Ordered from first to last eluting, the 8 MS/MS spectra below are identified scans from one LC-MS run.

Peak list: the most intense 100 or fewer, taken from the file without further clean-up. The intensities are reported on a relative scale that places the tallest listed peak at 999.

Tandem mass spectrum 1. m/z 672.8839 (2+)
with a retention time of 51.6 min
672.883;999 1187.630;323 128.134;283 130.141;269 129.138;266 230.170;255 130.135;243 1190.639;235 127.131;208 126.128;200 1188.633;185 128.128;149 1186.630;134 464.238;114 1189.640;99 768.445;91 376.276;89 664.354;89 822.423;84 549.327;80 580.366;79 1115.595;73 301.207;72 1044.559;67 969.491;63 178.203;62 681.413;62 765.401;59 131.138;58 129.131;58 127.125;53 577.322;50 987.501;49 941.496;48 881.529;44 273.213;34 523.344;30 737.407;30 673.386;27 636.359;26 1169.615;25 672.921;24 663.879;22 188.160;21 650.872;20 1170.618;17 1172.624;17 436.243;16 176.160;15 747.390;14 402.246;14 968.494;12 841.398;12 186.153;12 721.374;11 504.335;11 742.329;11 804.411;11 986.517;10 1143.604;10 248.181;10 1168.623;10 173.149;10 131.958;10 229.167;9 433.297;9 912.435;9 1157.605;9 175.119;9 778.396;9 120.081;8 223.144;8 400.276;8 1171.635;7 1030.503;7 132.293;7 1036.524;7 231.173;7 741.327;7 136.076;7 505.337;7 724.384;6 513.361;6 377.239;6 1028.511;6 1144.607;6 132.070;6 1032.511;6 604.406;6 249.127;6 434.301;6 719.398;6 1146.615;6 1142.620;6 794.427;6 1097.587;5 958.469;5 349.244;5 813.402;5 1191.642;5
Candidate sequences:
  [TMT6plex]-AM[Dioxidation]LSTGFK[TMT6plex] (confidence 0.90)
Labelled peaks:
y1 376.28
y2 523.34
y3 580.37
y4 681.41
y5 768.45
y6 881.53
y7 1044.56
b1 301.21
b2 464.24
b3 577.32
b4 664.35
b5 765.40
b6 822.42
b7 969.49
y2-H2O 505.34
b5-H2O 747.39
b6-H2O 804.41
a1 273.21
a2 436.24
a3 549.33
a4 636.36
a5 737.41
a6 794.43
a7 941.50
parent-H2O^2 663.88
parent^2 672.88
immonium F 120.08
cleaved tag 230.17
tag reporter 126.13
tag reporter 127.13
tag reporter 127.13
tag reporter 128.13
tag reporter 128.13
tag reporter 129.13
tag reporter 129.14
tag reporter 130.14
tag reporter 130.14
tag reporter 131.14
cleaved tag 13C 231.17
parent^2 13C 673.39

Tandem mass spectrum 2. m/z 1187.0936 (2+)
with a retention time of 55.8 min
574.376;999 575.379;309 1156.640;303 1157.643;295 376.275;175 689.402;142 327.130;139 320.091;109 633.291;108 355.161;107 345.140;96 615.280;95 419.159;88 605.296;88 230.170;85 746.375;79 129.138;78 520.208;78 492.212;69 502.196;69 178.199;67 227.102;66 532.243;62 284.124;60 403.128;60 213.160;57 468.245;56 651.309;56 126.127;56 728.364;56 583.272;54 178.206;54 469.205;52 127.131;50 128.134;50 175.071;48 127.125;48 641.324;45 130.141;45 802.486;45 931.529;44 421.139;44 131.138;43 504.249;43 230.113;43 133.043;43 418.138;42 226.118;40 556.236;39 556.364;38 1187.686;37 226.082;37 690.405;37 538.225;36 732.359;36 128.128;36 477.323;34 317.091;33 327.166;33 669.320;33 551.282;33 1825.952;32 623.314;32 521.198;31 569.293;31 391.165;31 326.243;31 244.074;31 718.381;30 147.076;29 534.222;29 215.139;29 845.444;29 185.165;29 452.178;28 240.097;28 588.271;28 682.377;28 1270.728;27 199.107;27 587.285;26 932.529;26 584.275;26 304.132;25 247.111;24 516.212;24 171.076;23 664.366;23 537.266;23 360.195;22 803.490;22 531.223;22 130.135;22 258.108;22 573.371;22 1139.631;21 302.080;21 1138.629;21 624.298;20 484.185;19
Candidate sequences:
  SSC[Carbamidomethyl]TLPEGANSLPQEIDPTK[TMT6plex] (confidence 0.90)
Labelled peaks:
y1 376.28
y2 477.32
y3 574.38
y4 689.40
y5 802.49
y6 931.53
y8 1156.64
b2 175.07
y3-H2O 556.36
y8-H2O 1138.63
b3-H2O 317.09
b4-H2O 418.14
b5-H2O 531.22
a2 147.08
int EGA-H2O 240.10
int EGA 258.11
int PEG 284.12
int PQE 355.16
int LPQE 468.25
int PEGAN 469.21
int PEGANS 556.24
int PQEID 583.27
immonium C(cam) 133.04
cleaved tag 230.17
tag reporter 126.13
tag reporter 127.13
tag reporter 127.13
tag reporter 128.13
tag reporter 128.13
tag reporter 129.14
tag reporter 130.14
tag reporter 130.14
tag reporter 131.14
y3 13C 575.38
int PQEID 13C 584.28
y4 13C 690.41
y5 13C 803.49
y6 13C 932.53
y8-H2O 13C 1139.63
y8 13C 1157.64

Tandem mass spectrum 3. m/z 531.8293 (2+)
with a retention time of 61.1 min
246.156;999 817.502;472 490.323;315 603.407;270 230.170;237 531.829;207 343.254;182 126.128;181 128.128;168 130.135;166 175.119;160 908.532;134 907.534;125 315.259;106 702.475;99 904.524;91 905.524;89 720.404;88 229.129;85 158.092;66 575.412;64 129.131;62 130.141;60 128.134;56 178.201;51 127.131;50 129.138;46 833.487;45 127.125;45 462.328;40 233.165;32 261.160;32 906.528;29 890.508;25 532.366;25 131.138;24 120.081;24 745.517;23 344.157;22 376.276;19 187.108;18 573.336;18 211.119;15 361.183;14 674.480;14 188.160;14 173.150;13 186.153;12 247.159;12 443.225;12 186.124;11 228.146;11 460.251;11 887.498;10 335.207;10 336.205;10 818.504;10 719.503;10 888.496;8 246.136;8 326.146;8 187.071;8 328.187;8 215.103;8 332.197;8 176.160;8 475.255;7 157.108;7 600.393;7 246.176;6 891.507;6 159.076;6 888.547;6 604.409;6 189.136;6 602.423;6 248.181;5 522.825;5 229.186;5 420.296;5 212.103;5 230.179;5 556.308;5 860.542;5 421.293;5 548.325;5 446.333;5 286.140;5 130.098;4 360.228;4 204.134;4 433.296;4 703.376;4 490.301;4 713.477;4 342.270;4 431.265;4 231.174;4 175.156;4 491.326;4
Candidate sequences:
  [TMT6plex]-LFIVDAR (confidence 0.99)
Labelled peaks:
y1 175.12
y2 246.16
y3 361.18
y4 460.25
y5 573.34
y6 720.40
b1 343.25
b2 490.32
b3 603.41
b4 702.48
b5 817.50
b6 888.55
y1-H2O 157.11
y1-NH3 158.09
y2-H2O 228.15
y2-NH3 229.13
y3-NH3 344.16
y4-NH3 443.23
y5-NH3 556.31
y6-NH3 703.38
a1 315.26
a2 462.33
a3 575.41
a4 674.48
a6 860.54
parent-H2O^2 522.83
parent^2 531.83
int DA-CO 159.08
int DA 187.07
int VD-CO 187.11
int VD 215.10
int FI-CO 233.17
int FI 261.16
int VDA 286.14
int IVD 328.19
int FIV 360.23
int FIVD 475.26
immonium F 120.08
cleaved tag 230.17
tag reporter 126.13
tag reporter 127.13
tag reporter 127.13
tag reporter 128.13
tag reporter 128.13
tag reporter 129.13
tag reporter 129.14
tag reporter 130.14
tag reporter 130.14
tag reporter 131.14
cleaved tag 13C 231.17
y2 13C 247.16
b2 13C 491.33
b3 13C 604.41
b5 13C 818.50

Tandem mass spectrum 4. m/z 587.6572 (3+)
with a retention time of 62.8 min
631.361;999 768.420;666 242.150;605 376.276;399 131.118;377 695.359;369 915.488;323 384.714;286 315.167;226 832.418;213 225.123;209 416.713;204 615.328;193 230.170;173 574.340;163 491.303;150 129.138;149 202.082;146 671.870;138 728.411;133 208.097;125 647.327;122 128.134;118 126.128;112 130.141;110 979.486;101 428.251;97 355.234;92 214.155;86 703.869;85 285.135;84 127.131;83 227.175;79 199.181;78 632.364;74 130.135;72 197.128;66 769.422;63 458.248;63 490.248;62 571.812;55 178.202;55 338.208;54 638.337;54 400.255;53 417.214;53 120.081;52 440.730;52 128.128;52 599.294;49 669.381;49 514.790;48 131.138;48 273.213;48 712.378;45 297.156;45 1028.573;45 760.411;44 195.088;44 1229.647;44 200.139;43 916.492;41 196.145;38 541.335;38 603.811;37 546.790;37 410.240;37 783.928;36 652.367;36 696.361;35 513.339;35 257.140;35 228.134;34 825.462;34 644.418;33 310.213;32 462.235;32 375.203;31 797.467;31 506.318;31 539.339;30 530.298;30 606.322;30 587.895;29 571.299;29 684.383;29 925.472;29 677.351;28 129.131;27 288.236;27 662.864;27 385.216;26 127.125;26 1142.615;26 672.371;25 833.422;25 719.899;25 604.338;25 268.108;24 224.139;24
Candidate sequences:
  LQLLSNLFHGM[Oxidation]DK[TMT6plex] (confidence 0.99)
Labelled peaks:
y1 376.28
y2 491.30
y3 638.34
y4 695.36
y5 832.42
y5^2 416.71
y6 979.49
y6^2 490.25
y7^2 546.79
y8^2 603.81
y9^2 647.33
y10^2 703.87
y11^2 760.41
b2 242.15
b3 355.23
y3-CH4SO 574.34
y4-CH4SO 631.36
y4-H2O 677.35
y5-CH4SO 768.42
y5-CH4SO^2 384.71
y6-CH4SO 915.49
y6-CH4SO^2 458.25
y7-CH4SO 1028.57
y7-CH4SO^2 514.79
y8-CH4SO 1142.62
y8-CH4SO^2 571.81
y9-CH4SO 1229.65
y9-CH4SO^2 615.33
y10-CH4SO^2 671.87
y11-CH4SO^2 728.41
b2-H2O 224.14
b2-NH3 225.12
b3-NH3 338.21
b6-NH3 652.37
a2 214.16
int LSN-H2O 297.16
int LSN 315.17
int NLF 375.20
int LLSN 428.25
int SNLF 462.24
immonium F 120.08
cleaved tag 230.17
tag reporter 126.13
tag reporter 127.13
tag reporter 127.13
tag reporter 128.13
tag reporter 128.13
tag reporter 129.13
tag reporter 129.14
tag reporter 130.14
tag reporter 130.14
tag reporter 131.14
y5-CH4SO^2 13C 385.22
y5^2 13C 417.21
y4-CH4SO 13C 632.36
y10-CH4SO^2 13C 672.37
y4 13C 696.36
y5-CH4SO 13C 769.42
y5 13C 833.42
y6-CH4SO 13C 916.49

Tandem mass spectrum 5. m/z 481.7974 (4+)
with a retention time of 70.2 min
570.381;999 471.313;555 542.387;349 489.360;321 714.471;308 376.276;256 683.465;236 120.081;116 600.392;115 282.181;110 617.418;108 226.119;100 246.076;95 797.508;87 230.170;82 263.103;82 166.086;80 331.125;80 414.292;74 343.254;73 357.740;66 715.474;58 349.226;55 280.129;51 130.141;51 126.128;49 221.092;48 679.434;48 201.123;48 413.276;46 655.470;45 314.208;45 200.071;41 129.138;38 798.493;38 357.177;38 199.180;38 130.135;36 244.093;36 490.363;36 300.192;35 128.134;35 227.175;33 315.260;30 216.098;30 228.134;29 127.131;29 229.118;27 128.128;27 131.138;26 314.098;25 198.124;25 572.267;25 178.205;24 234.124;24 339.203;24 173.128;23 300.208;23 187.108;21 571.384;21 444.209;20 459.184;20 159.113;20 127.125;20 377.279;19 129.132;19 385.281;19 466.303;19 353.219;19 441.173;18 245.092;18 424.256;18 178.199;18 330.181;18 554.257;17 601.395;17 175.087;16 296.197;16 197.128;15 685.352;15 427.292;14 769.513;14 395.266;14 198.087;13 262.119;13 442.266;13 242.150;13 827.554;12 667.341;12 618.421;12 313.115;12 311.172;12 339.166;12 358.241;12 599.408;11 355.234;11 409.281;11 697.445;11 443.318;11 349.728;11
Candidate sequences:
  VSILIGASQDLIPQLK[TMT6plex] (confidence 0.99)
Labelled peaks:
y1 376.28
y2 489.36
y3 617.42
y4 714.47
y4^2 357.74
y5 827.55
b2 187.11
b3 300.19
b4 413.28
y3-H2O 599.41
y3-NH3 600.39
y4-NH3 697.45
y4-NH3^2 349.23
b3-H2O 282.18
b4-H2O 395.27
a2 159.11
a4 385.28
int GAS-H2O 198.09
int GAS 216.10
int IGA 242.15
int SIL-H2O 296.20
int SQD-H2O 313.12
int SIL 314.21
int SQD 331.13
int IPQ 339.20
int LIGA 355.23
int QDL 357.18
int SILI 427.29
int SQDL 444.21
cleaved tag 230.17
tag reporter 126.13
tag reporter 127.13
tag reporter 127.13
tag reporter 128.13
tag reporter 128.13
tag reporter 129.13
tag reporter 129.14
tag reporter 130.14
tag reporter 130.14
tag reporter 131.14
y4-NH3^2 13C 349.73
y4^2 13C 358.24
y1 13C 377.28
y2 13C 490.36
y3-NH3 13C 601.40
y3 13C 618.42
y4 13C 715.47

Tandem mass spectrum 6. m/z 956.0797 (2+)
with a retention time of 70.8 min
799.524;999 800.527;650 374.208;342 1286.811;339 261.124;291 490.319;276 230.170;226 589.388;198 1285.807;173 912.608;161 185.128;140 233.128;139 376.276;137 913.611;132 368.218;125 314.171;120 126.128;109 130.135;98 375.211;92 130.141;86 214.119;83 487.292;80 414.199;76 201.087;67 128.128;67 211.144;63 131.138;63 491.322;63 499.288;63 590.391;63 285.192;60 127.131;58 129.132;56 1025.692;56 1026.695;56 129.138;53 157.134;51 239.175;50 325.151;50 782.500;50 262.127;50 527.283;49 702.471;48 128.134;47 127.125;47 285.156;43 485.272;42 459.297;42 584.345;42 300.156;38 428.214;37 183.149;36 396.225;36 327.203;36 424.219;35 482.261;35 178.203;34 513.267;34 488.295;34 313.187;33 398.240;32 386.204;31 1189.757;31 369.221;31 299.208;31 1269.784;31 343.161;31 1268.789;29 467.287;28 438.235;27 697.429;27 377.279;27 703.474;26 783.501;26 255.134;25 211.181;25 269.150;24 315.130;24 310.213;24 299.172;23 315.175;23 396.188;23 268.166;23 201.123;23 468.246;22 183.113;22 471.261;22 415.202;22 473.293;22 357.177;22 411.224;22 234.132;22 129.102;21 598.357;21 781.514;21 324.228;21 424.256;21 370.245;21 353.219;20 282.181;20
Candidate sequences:
  IAEVGGVPYLLPLVNK[TMT6plex] (confidence 0.99)
Labelled peaks:
y1 376.28
y2 490.32
y3 589.39
y4 702.47
y5 799.52
y6 912.61
y7 1025.69
y9 1285.81
b2 185.13
b3 314.17
b6 527.28
y2-NH3 473.29
y5-NH3 782.50
y9-NH3 1268.79
a2 157.13
a6 499.29
int LP-CO 183.15
int AE 201.09
int LP 211.14
int VN 214.12
int PY-CO 233.13
int PY 261.12
int AEV 300.16
int PLV 310.21
int VGGV 313.19
int LLP 324.23
int LVN 327.20
int EVGG 343.16
int AEVG 357.18
int PYL 374.21
int PLVN 424.26
int PYLL 487.29
int PYLLP 584.35
int PYLLPL 697.43
cleaved tag 230.17
tag reporter 126.13
tag reporter 127.13
tag reporter 127.13
tag reporter 128.13
tag reporter 128.13
tag reporter 129.13
tag reporter 129.14
tag reporter 130.14
tag reporter 130.14
tag reporter 131.14
int PY-CO 13C 234.13
int PY 13C 262.13
b3 13C 315.18
int PYL 13C 375.21
y1 13C 377.28
int PYLL 13C 488.30
y2 13C 491.32
y3 13C 590.39
y4 13C 703.47
y5-NH3 13C 783.50
y5 13C 800.53
y6 13C 913.61
y7 13C 1026.70
y9-NH3 13C 1269.78

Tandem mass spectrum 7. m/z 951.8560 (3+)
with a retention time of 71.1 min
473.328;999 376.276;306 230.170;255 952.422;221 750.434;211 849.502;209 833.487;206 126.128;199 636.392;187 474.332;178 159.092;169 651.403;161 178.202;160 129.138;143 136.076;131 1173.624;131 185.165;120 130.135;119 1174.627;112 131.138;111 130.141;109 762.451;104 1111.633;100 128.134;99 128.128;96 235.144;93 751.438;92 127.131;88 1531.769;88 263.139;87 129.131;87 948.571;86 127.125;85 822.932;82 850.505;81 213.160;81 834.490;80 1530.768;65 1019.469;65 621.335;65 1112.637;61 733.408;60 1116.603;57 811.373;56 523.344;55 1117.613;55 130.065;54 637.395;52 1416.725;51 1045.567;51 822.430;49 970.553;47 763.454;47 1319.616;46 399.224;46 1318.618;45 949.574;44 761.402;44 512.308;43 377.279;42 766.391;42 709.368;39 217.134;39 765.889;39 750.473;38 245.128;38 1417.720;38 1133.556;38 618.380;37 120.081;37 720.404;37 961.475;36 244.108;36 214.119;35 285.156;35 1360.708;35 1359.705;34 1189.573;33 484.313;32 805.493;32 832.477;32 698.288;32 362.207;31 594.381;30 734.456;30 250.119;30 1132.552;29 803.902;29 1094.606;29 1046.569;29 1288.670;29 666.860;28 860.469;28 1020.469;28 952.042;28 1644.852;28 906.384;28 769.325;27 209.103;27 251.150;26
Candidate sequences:
  LVEGILHAPDAGWGNLVYVVNYPK[TMT6plex] (confidence 0.99)
Labelled peaks:
y1 376.28
y2 473.33
y3 636.39
y4 750.43
y5 849.50
y6 948.57
y7 1111.63
b2 213.16
b4 399.22
b5 512.31
b7 762.45
b8 833.49
b10 1045.57
b11 1116.60
b12 1173.62
b13 1359.71
b14 1416.73
b15 1530.77
b15^2 765.89
b16^2 822.43
y3-H2O 618.38
y4-NH3 733.41
y5-NH3 832.48
y7-NH3 1094.61
a2 185.17
a5 484.31
a7 734.46
a8 805.49
int HA 209.10
int VN 214.12
int VY-CO 235.14
int GW 244.11
int LH 251.15
int VY 263.14
int GNL 285.16
int VYV 362.21
immonium Y 136.08
immonium W 159.09
cleaved tag 230.17
tag reporter 126.13
tag reporter 127.13
tag reporter 127.13
tag reporter 128.13
tag reporter 128.13
tag reporter 129.13
tag reporter 129.14
tag reporter 130.14
tag reporter 130.14
tag reporter 131.14
y1 13C 377.28
y2 13C 474.33
y3 13C 637.40
y4 13C 751.44
b7 13C 763.45
b15^2 13C 766.39
b16^2 13C 822.93
b8 13C 834.49
y5 13C 850.51
y6 13C 949.57
b10 13C 1046.57
y7 13C 1112.64
b11 13C 1117.61
b12 13C 1174.63
b13 13C 1360.71
b14 13C 1417.72
b15 13C 1531.77

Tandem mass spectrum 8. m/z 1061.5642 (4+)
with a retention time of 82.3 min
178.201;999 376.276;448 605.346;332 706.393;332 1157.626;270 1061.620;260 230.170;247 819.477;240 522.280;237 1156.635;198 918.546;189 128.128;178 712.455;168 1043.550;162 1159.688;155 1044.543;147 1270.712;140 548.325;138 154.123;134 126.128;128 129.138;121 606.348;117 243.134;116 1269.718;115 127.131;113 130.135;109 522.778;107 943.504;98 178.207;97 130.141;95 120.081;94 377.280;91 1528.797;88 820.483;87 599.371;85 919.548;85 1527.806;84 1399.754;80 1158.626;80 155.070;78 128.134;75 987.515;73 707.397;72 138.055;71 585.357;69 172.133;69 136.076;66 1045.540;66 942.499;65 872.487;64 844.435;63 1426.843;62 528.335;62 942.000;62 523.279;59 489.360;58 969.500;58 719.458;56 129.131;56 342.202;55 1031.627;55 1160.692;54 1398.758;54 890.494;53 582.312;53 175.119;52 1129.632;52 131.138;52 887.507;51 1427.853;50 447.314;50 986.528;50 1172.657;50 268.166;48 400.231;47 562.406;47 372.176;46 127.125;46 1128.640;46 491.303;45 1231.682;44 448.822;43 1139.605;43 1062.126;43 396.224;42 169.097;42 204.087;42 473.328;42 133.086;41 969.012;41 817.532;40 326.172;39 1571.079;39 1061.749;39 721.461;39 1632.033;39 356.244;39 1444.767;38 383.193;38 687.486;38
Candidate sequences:
  [TMT6plex]-ALNALC[Carbamidomethyl]NGLIEELNQALETFEQDPAVGAIVLTGGDK[TMT6plex] at M+1 (confidence 0.95)
Labelled peaks:
y1 376.28
y2 491.30
y3 548.33
y4 605.35
y5 706.39
y6 819.48
y7 918.55
y8 1031.63
y10 1159.69
y13 1426.84
b3 528.34
b4 599.37
b5 712.46
b6 872.49
b7 986.53
b8 1043.55
b9 1156.64
b10 1269.72
b11 1398.76
b12 1527.81
b7-NH3 969.50
b9-NH3 1139.61
a9 1128.64
int PAV 268.17
int IEE 372.18
int DPAV 383.19
int PAVGA 396.22
immonium F 120.08
cleaved tag 230.17
tag reporter 126.13
tag reporter 127.13
tag reporter 127.13
tag reporter 128.13
tag reporter 128.13
tag reporter 129.13
tag reporter 129.14
tag reporter 130.14
tag reporter 130.14
tag reporter 131.14
y1 13C 377.28
y4 13C 606.35
y5 13C 707.40
y6 13C 820.48
y7 13C 919.55
y10 13C 1160.69
b10 13C 1270.71
b11 13C 1399.75
y13 13C 1427.85
b12 13C 1528.80

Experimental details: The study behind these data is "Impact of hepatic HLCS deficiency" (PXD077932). The analysed material came from Mus musculus. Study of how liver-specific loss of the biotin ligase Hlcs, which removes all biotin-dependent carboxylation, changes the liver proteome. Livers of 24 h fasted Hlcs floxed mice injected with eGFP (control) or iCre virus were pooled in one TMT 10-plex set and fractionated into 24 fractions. Sample details: run type: fraction series; material: liver; genotype: Hlcs floxed; time: 24 h fasted; tmt mix: eGFP-injected control and iCre-injected Hlcs liver knockout; fraction: 11. Proteins were subjected to digestion with trypsin. MS2 spectra: HCD, acquired on Orbitrap Fusion Lumos.